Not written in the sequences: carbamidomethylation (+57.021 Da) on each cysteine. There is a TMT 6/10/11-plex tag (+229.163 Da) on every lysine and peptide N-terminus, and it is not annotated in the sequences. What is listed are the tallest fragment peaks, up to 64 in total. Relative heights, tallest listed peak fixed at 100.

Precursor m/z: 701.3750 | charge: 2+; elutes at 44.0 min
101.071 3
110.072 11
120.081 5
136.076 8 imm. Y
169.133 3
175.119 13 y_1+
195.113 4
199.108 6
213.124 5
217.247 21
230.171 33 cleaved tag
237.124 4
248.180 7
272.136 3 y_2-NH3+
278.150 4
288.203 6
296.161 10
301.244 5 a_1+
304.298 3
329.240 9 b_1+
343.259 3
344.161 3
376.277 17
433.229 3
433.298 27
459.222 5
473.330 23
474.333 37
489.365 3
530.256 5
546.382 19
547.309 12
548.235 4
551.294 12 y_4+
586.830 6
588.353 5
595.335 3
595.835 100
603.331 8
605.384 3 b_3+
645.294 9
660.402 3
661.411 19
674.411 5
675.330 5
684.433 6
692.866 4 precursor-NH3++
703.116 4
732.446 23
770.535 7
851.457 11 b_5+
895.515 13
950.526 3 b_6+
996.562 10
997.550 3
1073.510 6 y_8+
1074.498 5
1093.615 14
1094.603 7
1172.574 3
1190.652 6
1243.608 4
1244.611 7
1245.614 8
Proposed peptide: VYIMDVYNR
Confidence in the match: 0.90
Not ruled out: none found
Modifications: only the fixed ones; Chemical formula: C61[13C]4H101N14[15N]O17S; Precursor mass error: +2.1 ppm; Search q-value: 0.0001; Organism: Rattus norvegicus; Neutral mass: 1400.735 Da; Order taken from the database: Y2-I3, M4-D5, Y7-N8

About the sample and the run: The sample originates from Rattus norvegicus. Enzyme: trypsin. Instrument and fragmentation method: Q Exactive HF, HCD.